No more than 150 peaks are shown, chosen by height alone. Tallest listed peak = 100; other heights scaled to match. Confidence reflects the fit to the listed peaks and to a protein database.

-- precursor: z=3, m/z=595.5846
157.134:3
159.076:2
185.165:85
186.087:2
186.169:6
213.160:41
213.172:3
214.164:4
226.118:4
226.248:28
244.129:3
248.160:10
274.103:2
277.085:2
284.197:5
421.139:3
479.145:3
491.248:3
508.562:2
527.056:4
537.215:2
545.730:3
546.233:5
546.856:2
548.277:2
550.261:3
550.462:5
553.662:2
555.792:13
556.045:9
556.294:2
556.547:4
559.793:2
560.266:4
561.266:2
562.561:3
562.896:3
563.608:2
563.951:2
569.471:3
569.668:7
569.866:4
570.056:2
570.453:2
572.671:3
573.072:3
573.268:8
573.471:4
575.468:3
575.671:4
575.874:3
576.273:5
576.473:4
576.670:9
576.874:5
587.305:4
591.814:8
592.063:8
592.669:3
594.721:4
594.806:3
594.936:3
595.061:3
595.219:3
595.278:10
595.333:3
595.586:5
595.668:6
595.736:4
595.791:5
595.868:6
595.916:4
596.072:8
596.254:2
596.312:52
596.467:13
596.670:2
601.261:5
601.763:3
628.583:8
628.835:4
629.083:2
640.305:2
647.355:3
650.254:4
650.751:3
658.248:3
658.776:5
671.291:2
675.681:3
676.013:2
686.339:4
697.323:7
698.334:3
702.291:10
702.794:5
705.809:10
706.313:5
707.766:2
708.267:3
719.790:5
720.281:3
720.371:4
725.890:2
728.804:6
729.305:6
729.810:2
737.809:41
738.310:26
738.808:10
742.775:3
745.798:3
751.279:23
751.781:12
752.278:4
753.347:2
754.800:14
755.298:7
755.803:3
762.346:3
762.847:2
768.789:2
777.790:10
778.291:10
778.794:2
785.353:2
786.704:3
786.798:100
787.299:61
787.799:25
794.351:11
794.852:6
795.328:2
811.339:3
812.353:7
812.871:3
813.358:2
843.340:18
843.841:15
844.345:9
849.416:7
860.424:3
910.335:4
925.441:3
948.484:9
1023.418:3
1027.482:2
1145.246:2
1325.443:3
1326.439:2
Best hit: VLASDM[Oxidation]ELDHS[Phospho]NETK (confidence 98%)
PTMs: oxidation on M6 and phosphorylation on S11
Precursor error: -0.9 ppm
Cleavages seen: 10 of 14
Precursor neutral mass: 1783.732 Da
Residues the ladder does not order: M6-E7, D9-H10, N12-E13, T14-K15
Identified fragments:
int AS: 159.076
a2: 185.165
a2 M+1: 186.169
b2: 213.160
b2 M+1: 214.164
y2: 248.160
int ASD: 274.103
int M[Oxidation]E: 277.085
b3: 284.197
int ASDM[Oxidation]: 421.139
int SDM[Oxidation]E: 479.145
y4: 491.248
y5-H3PO4: 560.266
y5-H3PO4 M+1: 561.266
y14+++: 562.561
y14+++ M+1: 562.896
precursor+++: 595.586
y10-H3PO4++: 601.261
y10-H3PO4++ M+1: 601.763
y10++: 650.254
y10++ M+1: 650.751
y5: 658.248
y11-H3PO4++: 658.776
y6-H3PO4: 697.323
b7-CH4SO: 698.334
y12-H3PO4++: 702.291
y12-H3PO4++ M+1: 702.794
y11++: 707.766
y11++ M+1: 708.267
y13-H3PO4++: 737.809
y13-H3PO4++ M+1: 738.310
y13-H3PO4++ M+2: 738.808
y12-NH3++: 742.775
y12++: 751.279
y12++ M+1: 751.781
y12++ M+2: 752.278
y13-CH4SO++: 754.800
y13-CH4SO++ M+1: 755.298
y13-CH4SO++ M+2: 755.803
b7: 762.346
y13-H2O++: 777.790
y13-H2O++ M+1: 778.291
y13-H2O++ M+2: 778.794
y13++: 786.798
y13++ M+1: 787.299
y13++ M+2: 787.799
y14-H3PO4++: 794.351
y14-H3PO4++ M+1: 794.852
y14-CH4SO++: 811.339
y7-H3PO4: 812.353
y7-H3PO4 M+1: 813.358
y14++: 843.340
y14++ M+1: 843.841
y14++ M+2: 844.345
y7: 910.335
y8-H3PO4: 925.441
y8: 1023.418

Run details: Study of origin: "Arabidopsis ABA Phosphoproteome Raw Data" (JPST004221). Source organism: Arabidopsis thaliana. Conditions of this sample: strain: Col-0; genotype: wild type; material: root; treatment: abscisic acid (ABA); dose: 50 µM; time: 0 min; extract: phosphopeptide enrichment (HAMMOC). Digest: trypsin. Instrument used: Q Exactive. Fragmentation used: HCD.